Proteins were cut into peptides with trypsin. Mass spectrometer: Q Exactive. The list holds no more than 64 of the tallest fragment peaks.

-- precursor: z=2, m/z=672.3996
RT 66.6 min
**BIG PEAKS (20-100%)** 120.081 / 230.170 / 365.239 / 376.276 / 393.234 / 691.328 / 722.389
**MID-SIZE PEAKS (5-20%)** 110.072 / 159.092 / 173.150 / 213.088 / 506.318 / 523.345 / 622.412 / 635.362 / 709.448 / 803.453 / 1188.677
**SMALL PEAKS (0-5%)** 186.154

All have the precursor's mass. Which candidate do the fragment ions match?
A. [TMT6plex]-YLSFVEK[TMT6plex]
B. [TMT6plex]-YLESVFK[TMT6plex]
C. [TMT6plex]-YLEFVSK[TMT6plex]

Candidate B.

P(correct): 99%
Labelled peaks: [(120.08, "immonium F"), (230.17, "cleaved tag"), (365.24, "a1"), (376.28, "y1"), (393.23, "b1"), (506.32, "b2"), (523.35, "y2"), (622.41, "y3"), (635.36, "b3"), (709.45, "y4"), (722.39, "b4"), (803.45, "b5-H2O")]